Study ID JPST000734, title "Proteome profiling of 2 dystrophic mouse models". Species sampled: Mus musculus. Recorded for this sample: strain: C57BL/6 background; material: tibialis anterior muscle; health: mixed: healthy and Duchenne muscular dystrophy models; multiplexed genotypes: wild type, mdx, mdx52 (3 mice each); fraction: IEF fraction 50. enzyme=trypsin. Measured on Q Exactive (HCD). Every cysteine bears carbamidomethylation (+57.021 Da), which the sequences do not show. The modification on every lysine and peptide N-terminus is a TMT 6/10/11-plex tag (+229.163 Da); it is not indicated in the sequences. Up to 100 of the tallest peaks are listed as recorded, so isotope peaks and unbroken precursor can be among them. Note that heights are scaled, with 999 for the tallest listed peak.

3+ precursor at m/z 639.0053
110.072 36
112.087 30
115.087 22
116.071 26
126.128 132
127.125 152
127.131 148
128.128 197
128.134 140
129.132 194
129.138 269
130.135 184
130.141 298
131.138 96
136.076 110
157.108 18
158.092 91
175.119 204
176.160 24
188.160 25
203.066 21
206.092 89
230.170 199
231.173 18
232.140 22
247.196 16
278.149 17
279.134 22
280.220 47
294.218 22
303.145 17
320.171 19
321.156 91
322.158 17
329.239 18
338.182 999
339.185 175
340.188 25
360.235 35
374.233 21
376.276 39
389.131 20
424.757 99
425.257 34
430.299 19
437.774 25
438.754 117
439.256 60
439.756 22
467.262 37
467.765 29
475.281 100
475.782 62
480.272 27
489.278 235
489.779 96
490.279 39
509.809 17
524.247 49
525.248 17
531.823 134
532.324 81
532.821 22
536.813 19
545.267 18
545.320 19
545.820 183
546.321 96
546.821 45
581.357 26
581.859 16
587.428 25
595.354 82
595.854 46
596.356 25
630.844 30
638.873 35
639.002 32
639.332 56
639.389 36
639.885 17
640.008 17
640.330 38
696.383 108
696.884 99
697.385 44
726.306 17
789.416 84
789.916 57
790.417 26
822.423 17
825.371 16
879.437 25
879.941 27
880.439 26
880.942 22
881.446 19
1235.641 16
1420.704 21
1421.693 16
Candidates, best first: {"KCQ(deam)TLVSDADYR": "99%"}
Modified residues: deamidation on Q3 | Calculated monoisotopic mass: 1913.9923 Da | Share of listed intensity explained: 78% | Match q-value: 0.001 | Taxon: Mus musculus | Precursor neutral mass: 1913.994 Da
Fragment assignments:
  112.087 imm R-NH3
  126.128 tag reporter
  127.125 tag reporter
  127.131 tag reporter
  128.128 tag reporter
  128.134 tag reporter
  129.132 tag reporter
  129.138 tag reporter
  130.135 tag reporter
  130.141 tag reporter
  131.138 tag reporter
  136.076 imm Y
  157.108 y1-H2O
  158.092 y1-NH3
  175.119 y1
  203.066 int SD
  230.170 intact tag
  231.173 intact tag isotope
  294.218 b1 2+
  320.171 y2-H2O
  321.156 y2-NH3
  322.158 y2-NH3 isotope
  338.182 y2
  339.185 y2 isotope
  340.188 y2 2nd isotope
  374.233 b2 2+
  389.131 int SDAD
  438.754 b3 2+
  439.256 b3 2+ isotope
  439.756 b3 2+ 2nd isotope
  480.272 b4-H2O 2+
  489.278 b4 2+
  489.779 b4 2+ isotope
  490.279 b4 2+ 2nd isotope
  524.247 y4
  525.248 y4 isotope
  536.813 b5-H2O 2+
  545.820 b5 2+
  546.321 b5 2+ isotope
  546.821 b5 2+ 2nd isotope
  587.428 b1
  595.354 b6 2+
  595.854 b6 2+ isotope
  596.356 b6 2+ 2nd isotope
  639.002 prec 3+
  639.332 prec 3+ isotope
  696.383 b8 2+
  696.884 b8 2+ isotope
  697.385 b8 2+ 2nd isotope
  726.306 y6
  789.416 b10 2+
  789.916 b10 2+ isotope
  790.417 b10 2+ 2nd isotope
  825.371 y7